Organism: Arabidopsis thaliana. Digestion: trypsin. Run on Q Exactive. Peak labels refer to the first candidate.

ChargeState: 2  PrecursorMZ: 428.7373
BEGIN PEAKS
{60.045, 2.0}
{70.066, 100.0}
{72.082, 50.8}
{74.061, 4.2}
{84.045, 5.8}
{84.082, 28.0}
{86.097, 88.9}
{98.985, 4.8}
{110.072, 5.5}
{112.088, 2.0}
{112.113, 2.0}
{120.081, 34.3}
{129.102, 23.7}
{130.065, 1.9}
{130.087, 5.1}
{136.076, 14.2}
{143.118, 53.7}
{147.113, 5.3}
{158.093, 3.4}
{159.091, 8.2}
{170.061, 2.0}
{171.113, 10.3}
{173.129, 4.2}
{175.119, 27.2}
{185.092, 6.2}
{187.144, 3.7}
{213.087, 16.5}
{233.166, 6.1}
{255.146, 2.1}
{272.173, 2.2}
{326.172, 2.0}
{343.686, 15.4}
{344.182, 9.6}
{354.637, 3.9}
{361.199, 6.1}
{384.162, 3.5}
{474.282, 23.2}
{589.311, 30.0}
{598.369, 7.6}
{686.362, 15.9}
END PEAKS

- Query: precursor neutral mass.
  Taking the proton mass 1.00728 off the m/z and then multiplying by 2 gives 855.460 Da.

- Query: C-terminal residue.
  Residue: arginine (R).

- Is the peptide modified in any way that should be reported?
  No, none.

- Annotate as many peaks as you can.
  175.12 (y1 +R) | 361.20 (y2 +W) | 474.28 (y3 +I) | 589.31 (y4 +D) | 686.36 (y5 +P) | 343.69 (y5(2+)) | 171.11 (b2 +AV) | 158.09 (y1-NH3) | 143.12 (a2) | 185.09 (int. PD-CO) | 213.09 (int. PD) | 326.17 (int. PDI) | 70.07 (imm. P) | 72.08 (imm. V) | 86.10 (imm. L/I) | 112.09 (imm. R-NH3) | 159.09 (imm. W)

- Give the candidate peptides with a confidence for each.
  AVPDIWR
Confidence: very high, 98%

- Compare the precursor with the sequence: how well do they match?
  The m/z should be 428.7374 in theory, so the error is -0.3 ppm.

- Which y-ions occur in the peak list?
  y1, y2, y3, y4 and y5.

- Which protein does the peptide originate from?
  Long-chain-fatty-acid--[acyl-carrier-protein] ligase AEE15, chloroplastic (AAE15, Q8W471), residues 98 to 104 (not unique: other genes encoding it, 4).

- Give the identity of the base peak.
  You are looking at imm. P at m/z 70.066, which corresponds to the immonium ion of proline.